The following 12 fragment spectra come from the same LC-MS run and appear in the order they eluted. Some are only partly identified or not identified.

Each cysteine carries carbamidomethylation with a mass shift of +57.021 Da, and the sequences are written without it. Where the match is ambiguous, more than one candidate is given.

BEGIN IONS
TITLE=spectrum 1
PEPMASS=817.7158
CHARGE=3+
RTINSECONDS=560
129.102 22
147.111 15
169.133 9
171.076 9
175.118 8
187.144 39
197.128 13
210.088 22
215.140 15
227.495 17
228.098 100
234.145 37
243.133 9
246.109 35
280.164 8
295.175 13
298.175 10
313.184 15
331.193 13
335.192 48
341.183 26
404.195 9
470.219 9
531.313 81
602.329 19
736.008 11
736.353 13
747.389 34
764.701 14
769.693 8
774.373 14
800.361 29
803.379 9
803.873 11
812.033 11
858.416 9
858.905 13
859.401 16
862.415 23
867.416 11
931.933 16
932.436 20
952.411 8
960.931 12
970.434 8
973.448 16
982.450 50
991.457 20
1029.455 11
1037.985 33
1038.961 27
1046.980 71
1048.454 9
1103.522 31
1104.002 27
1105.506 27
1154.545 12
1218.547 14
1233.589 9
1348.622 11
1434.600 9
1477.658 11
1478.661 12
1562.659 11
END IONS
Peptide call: GSTIETEQKEDKNEDSEPVTSK - 99%
Annotated peaks:
129.102 y1-H2O
147.111 y1
169.133 int. PV-CO
187.144 int. TI-CO
197.128 int. PV
215.140 int. TI
228.098 b3-H2O
234.145 y2
243.133 int. IE
246.109 b3
280.164 int. PVT-H2O
298.175 int. PVT
335.192 y3
341.183 b4-H2O
470.219 b5-H2O
531.313 y5
747.389 y7
803.379 y14++
803.873 y14++ isotope
812.033 p-NH3+++
858.416 y15-H2O++
858.905 y15-NH3++
859.401 y15-NH3++ isotope
862.415 y8
867.416 y15++
931.933 y16++
932.436 y16++ isotope
952.411 b17-NH3++
973.448 y9-H2O
982.450 y17++
991.457 y9
1037.985 y18-H2O++
1046.980 y18++
1103.522 b10
1105.506 y10
1218.547 b11
1233.589 y11
1348.622 y12
1477.658 y13
1478.661 y13 isotope

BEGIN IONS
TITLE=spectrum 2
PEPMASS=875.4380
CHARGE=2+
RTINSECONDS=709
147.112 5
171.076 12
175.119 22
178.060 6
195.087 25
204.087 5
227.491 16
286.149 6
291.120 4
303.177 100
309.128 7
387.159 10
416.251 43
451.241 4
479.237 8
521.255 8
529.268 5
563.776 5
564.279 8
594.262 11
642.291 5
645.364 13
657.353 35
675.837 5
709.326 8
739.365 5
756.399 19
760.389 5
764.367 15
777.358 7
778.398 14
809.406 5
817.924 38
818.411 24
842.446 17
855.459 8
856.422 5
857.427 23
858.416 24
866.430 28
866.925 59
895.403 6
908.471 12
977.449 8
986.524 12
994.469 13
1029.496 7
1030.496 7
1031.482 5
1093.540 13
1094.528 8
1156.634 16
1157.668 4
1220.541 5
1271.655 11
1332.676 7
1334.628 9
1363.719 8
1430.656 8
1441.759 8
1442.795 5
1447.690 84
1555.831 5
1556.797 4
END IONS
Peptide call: DRDGQSHVVPVAADQR - 90%
Annotated peaks:
175.119 y1
286.149 y2-NH3
303.177 y2
387.159 b3
739.365 y7-NH3
756.399 y7
809.406 y15-NH3++
817.924 y15++
855.459 y8
866.430 p-H2O++
866.925 p-NH3++
895.403 b8
977.449 b9-NH3
994.469 b9
1332.676 b13
1363.719 y13
1430.656 b14-NH3
1447.690 b14

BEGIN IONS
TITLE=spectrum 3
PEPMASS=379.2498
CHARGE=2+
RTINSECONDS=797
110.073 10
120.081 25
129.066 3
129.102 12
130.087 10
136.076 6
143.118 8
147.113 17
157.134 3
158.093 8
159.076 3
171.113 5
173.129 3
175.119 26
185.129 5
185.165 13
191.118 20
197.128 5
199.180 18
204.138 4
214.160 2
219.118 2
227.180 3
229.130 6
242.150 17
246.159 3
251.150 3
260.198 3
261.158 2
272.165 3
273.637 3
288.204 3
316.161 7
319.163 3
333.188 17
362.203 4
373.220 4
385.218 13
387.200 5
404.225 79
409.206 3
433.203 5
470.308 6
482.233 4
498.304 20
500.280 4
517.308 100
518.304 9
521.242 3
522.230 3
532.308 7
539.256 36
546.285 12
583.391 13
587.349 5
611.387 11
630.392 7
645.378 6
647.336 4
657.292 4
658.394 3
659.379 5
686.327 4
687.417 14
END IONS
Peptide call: KGAQIIK - 60% / AANKLIK - 15%
Annotated peaks for the first candidate:
129.102 y1-H2O
130.087 y1-NH3
147.113 y1
260.198 y2
385.218 b4
470.308 a5
498.304 b5
583.391 a6
611.387 b6

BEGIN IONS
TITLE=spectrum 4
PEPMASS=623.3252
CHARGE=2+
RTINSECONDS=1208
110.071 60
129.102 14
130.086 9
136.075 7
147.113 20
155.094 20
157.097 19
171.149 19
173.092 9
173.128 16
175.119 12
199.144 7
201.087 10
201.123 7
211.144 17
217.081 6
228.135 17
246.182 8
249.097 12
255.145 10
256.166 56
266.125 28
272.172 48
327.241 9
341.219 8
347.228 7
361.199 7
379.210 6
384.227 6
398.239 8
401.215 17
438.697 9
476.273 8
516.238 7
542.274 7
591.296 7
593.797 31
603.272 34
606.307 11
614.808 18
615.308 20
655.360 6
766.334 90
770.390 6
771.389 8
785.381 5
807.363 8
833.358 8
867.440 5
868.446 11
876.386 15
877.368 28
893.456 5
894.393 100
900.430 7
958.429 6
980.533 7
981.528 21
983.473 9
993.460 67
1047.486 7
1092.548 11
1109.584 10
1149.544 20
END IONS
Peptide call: HQLYIDETVK - 99%
Annotated peaks:
110.071 imm H
129.102 y1-H2O
130.086 y1-NH3
136.075 imm Y
147.113 y1
246.182 y2
249.097 b2-NH3
266.125 b2
347.228 y3
361.199 b3-H2O
379.210 b3
476.273 y4
542.274 b4
591.296 y5
614.808 p-NH3++
615.308 p-NH3++ isotope
655.360 b5
770.390 b6
867.440 y7
980.533 y8

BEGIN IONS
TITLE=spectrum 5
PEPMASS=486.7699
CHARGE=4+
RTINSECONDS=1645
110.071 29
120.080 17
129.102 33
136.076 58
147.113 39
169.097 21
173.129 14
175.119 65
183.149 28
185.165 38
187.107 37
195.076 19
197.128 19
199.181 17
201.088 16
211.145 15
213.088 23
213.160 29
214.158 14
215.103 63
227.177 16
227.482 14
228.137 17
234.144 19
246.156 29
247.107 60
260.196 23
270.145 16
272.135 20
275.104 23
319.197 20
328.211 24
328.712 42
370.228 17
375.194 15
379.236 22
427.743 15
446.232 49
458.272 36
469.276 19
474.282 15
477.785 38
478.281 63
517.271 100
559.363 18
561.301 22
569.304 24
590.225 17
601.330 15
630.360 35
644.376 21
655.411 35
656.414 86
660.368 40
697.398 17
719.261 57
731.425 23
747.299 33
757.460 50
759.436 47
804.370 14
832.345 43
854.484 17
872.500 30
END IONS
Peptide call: RDPSLKPLSVSYNPATAK - 90%
Annotated peaks:
129.102 y1-H2O
136.076 imm Y
147.113 y1
187.107 y4-NH3++
272.135 b2
319.197 y3
469.276 y5-H2O
569.304 b5
601.330 y6
697.398 b6

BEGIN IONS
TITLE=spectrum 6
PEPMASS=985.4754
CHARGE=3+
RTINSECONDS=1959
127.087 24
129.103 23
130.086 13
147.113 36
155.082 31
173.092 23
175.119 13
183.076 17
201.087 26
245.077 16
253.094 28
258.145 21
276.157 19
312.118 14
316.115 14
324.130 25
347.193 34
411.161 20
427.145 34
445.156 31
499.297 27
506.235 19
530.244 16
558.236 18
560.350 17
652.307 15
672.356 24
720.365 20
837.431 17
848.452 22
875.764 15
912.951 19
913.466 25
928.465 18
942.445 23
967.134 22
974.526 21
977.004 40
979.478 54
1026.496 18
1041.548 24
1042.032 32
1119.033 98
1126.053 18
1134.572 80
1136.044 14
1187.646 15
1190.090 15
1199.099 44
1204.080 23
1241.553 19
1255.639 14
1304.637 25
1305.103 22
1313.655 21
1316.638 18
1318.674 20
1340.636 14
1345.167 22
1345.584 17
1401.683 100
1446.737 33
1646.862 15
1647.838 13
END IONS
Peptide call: EAEDLEGEEKEGATLEGERPLPVEAEK - 90%
Annotated peaks:
129.103 y1-H2O
130.086 y1-NH3
147.113 y1
173.092 a2
183.076 b2-H2O
201.087 b2
258.145 y2-H2O
276.157 y2
312.118 b3-H2O
316.115 int. AED
347.193 y3
427.145 b4-H2O
445.156 b4
530.244 a5
558.236 b5
672.356 y6
848.452 y16++
875.764 y24+++
977.004 y18++
979.478 p-H2O+++
1041.548 y19++
1126.053 y21-NH3++
1134.572 y21++
1190.090 y22-H2O++
1199.099 y22++
1255.639 y23++
1304.637 b24++

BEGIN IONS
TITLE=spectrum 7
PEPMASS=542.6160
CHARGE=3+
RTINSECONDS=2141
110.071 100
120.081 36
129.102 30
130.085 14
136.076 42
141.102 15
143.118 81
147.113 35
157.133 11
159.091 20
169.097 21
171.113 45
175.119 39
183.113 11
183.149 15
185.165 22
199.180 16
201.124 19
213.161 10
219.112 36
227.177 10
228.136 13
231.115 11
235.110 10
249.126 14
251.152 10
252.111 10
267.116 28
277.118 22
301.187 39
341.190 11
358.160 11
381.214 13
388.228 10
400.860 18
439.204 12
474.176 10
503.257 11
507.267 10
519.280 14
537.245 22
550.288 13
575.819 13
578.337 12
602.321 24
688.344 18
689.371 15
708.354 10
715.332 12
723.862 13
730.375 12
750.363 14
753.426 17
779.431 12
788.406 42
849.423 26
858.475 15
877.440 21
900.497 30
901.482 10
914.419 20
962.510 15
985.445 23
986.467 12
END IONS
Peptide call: IPNSTHVFTTFYAK - 90%
Annotated peaks:
110.071 imm H
120.081 imm F
129.102 y1-H2O
130.085 y1-NH3
136.076 imm Y
147.113 y1
183.149 a2
201.124 y2-NH3
381.214 y3
537.245 int. PNSTH
708.354 y12++
730.375 y6
877.440 y7

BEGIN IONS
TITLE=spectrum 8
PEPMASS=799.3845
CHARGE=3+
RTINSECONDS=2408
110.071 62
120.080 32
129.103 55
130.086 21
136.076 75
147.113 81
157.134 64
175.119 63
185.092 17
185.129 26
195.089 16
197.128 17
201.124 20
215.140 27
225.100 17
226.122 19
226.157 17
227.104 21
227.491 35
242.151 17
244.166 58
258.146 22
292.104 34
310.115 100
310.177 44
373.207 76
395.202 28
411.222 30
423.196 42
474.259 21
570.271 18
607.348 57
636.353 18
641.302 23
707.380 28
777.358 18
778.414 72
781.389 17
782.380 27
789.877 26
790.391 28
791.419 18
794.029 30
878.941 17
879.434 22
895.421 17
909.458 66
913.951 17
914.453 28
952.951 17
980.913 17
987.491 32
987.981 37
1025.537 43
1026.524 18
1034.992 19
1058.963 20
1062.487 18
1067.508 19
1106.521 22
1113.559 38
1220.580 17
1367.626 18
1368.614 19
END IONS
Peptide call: GDHLFALLSSETHHEDPVTYK - 90%
Annotated peaks:
110.071 imm H
120.080 imm F
129.103 y1-H2O
130.086 y1-NH3
136.076 imm Y
147.113 y1
292.104 b3-H2O
310.115 b3
310.177 y2
395.202 a4
411.222 y3
423.196 b4
570.271 b5
607.348 y5
641.302 b6
895.421 b16++
913.951 y16++
914.453 y16++ isotope
987.491 y17++
1034.992 b19-H2O++

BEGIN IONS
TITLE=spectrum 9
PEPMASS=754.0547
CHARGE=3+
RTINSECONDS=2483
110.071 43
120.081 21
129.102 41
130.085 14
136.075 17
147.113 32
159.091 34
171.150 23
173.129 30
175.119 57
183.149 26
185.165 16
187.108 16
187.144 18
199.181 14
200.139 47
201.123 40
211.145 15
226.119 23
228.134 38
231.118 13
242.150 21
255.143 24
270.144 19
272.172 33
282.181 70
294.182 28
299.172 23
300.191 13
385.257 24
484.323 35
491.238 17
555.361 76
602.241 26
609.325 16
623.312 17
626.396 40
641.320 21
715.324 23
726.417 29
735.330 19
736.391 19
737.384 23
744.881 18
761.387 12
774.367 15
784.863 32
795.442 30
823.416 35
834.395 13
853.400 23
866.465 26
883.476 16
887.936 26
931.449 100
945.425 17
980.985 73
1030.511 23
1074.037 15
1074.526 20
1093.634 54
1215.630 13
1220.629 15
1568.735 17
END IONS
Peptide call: LSVVSEGESHLLREDSEVFK - 99%
Annotated peaks:
110.071 imm H
120.081 imm F
129.102 y1-H2O
130.085 y1-NH3
147.113 y1
173.129 a2
201.123 b2
282.181 b3-H2O
294.182 y2
300.191 b3
609.325 y5
823.416 y14++
853.400 y7
887.936 y15++
931.449 y16++
980.985 y17++
1030.511 y18++
1074.037 y19++

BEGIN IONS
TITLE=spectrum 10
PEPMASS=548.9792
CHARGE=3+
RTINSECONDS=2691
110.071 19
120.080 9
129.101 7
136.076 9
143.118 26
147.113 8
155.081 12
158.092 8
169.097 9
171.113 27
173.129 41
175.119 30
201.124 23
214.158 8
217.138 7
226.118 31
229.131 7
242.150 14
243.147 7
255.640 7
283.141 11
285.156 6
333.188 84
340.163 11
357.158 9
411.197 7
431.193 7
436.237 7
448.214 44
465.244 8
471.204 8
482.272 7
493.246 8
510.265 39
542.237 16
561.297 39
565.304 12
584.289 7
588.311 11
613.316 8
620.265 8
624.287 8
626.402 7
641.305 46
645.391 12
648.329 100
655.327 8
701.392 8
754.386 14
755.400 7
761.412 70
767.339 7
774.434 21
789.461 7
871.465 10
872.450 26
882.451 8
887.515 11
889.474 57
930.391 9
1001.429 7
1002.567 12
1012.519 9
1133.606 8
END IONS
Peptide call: VTSLTQQLEQASIVK - 90%
Annotated peaks:
129.101 y1-H2O
147.113 y1
173.129 a2
201.124 b2
482.272 y13+++
613.316 b6-NH3
645.391 y6
774.434 y7
887.515 y8

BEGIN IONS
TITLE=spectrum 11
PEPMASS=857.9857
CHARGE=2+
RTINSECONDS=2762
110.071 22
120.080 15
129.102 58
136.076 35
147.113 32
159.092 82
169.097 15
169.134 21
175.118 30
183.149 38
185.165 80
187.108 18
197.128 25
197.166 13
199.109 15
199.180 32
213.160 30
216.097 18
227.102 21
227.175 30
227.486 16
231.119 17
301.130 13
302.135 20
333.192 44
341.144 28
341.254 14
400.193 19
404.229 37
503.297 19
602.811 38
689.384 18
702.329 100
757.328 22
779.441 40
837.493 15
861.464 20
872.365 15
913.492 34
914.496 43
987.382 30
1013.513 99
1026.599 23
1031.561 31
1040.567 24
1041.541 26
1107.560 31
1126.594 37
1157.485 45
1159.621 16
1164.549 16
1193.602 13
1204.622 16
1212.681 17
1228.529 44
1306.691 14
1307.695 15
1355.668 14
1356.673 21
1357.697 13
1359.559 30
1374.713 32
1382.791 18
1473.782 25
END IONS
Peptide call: KIVSQQGITAWVAWK - 50% / KIVSQQGLTAWVAWK - 50%
Annotated peaks for the first candidate:
129.102 y1-H2O
147.113 y1
159.092 imm W
333.192 y2
341.254 b3
404.229 y3
503.297 y4
689.384 y5
837.493 b8-NH3
861.464 y7
1026.599 b10
1031.561 y9
1159.621 y10
1212.681 b11
1357.697 y12-NH3
1374.713 y12
1382.791 b13
1473.782 y13

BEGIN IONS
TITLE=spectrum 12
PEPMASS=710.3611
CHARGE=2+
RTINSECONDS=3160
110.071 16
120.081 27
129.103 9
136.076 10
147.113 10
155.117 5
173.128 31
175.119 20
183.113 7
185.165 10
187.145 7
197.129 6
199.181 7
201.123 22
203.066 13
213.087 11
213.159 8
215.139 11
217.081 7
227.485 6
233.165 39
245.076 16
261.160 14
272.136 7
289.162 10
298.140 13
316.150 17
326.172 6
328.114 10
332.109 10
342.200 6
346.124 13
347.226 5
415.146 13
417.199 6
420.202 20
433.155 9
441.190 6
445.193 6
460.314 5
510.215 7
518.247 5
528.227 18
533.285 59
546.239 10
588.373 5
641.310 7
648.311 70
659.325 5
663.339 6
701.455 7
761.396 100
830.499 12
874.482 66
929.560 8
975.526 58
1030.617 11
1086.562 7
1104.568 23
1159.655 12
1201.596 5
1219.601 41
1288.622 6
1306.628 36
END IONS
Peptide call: LSDETLLDIMNR - 99%
Annotated peaks:
173.128 a2
175.119 y1
183.113 b2-H2O
187.145 int. TL-CO
197.129 int. TL-H2O
201.123 b2
203.066 int. SD
215.139 int. TL
217.081 int. DE-CO
245.076 int. DE
272.136 y2-NH3
289.162 y2
298.140 b3-H2O
316.150 b3
328.114 int. DET-H2O
332.109 int. SDE
342.200 int. LLD
346.124 int. DET
417.199 a4
420.202 y3
433.155 int. SDET
445.193 b4
518.247 a5
528.227 b5-H2O
533.285 y4
546.239 b5
641.310 b6-H2O
648.311 y5
659.325 b6
761.396 y6
874.482 y7
975.526 y8
1086.562 y9-H2O
1104.568 y9
1201.596 y10-H2O
1219.601 y10
1288.622 y11-H2O
1306.628 y11

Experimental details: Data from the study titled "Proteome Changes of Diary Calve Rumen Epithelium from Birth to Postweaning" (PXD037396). This one is from Bos taurus. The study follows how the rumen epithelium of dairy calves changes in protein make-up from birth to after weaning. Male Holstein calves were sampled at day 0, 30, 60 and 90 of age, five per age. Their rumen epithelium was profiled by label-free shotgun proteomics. Rumen epithelium ground in liquid nitrogen, lysed in urea buffer, reduced, alkylated, acetone precipitated, trypsin digested and C18 desalted. Label-free nanoLC-MS/MS on a C18 column with a Q Exactive HF, data-dependent top-40 HCD. Experimental condition: strain: Holstein; material: rumen epithelium. The peptides come from proteins digested with trypsin. The fragmentation method was HCD, and the measurements were made on Q Exactive HF.